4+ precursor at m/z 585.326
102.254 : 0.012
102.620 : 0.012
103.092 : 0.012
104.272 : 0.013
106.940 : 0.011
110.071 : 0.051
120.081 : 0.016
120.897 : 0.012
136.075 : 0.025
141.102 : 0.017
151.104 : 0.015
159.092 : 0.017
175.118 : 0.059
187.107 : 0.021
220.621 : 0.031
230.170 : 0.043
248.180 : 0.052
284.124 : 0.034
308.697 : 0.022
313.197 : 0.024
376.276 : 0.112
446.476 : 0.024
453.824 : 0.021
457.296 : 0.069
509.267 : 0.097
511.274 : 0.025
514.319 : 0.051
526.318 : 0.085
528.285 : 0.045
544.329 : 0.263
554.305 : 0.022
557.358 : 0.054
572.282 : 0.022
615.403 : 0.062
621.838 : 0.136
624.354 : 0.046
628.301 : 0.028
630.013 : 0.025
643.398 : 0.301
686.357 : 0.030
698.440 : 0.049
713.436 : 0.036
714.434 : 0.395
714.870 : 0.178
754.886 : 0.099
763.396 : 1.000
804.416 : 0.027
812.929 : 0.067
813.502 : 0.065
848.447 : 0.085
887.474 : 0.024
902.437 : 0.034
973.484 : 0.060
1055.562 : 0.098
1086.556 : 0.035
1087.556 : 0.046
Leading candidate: (tmt)-GGLSVAVPGEIRGYELAHQR - 99%
Theoretical neutral mass: 2337.2756 Da | Bonds covered: 13 of 19 | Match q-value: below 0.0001 | From protein: Glutathione hydrolase (GGT1, A0ABI7Z0N0) | Residues: 127-146 | Organism: Felis catus | Precursor neutral mass: 2337.275 Da | Order not shown by the fragments: G1-L3, I11-R12, G13-E15, H18-Q19
Annotation:
m/z 175.12: y1
m/z 220.62: y3++
m/z 511.27: y4
m/z 624.35: y5
m/z 973.48: y8
m/z 621.84: y10++
m/z 686.36: y11++
m/z 714.87: y12++
m/z 763.40: y13++
m/z 509.27: y13+++
m/z 812.93: y14++
m/z 848.45: y15++
m/z 457.30: b3
m/z 544.33: b4
m/z 643.40: b5
m/z 714.43: b6
m/z 813.50: b7
m/z 754.89: y13-NH3++
m/z 804.42: y14-NH3++
m/z 526.32: b4-H2O
m/z 615.40: a5
m/z 187.11: internal-SV
m/z 284.12: internal-PGE
m/z 110.07: imm H
m/z 136.08: imm Y
m/z 230.17: whole tag

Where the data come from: The sample was obtained from Felis catus. Sample conditions: material: kidney medulla. The peptides come from proteins digested with trypsin. Instrument of acquisition: Orbitrap Fusion Lumos.